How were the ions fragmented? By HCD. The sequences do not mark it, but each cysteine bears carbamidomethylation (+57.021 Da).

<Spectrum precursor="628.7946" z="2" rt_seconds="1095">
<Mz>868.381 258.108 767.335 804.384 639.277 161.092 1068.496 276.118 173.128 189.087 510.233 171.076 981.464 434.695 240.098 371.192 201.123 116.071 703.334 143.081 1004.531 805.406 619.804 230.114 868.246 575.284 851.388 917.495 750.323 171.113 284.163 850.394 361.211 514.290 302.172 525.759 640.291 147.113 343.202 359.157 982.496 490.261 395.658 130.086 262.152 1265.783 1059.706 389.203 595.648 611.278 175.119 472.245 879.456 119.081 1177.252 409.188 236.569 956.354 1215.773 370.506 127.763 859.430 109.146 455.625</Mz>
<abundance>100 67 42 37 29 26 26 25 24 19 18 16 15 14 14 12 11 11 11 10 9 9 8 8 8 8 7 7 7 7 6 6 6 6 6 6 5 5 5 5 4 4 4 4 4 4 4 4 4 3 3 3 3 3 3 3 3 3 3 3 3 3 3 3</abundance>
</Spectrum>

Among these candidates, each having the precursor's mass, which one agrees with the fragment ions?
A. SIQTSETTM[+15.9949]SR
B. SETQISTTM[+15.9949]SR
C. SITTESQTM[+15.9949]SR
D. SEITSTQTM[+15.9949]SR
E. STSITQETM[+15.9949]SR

The answer is E.

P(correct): 99%
Matched peaks:
161.092 a2
171.076 b2-H2O
173.128 int. SI-CO
175.119 y1
189.087 b2
201.123 int. SI
230.114 int. TQ
258.108 b3-H2O
262.152 y2
276.118 b3
302.172 int. TSI
359.157 int. TQE
371.192 b4-H2O
389.203 b4
409.188 y3
434.695 y7^2
472.245 b5-H2O
510.233 y4
639.277 y5
703.334 y6-CH4SO
767.335 y6
804.384 y7-CH4SO
868.381 y7
981.464 y8
1068.496 y9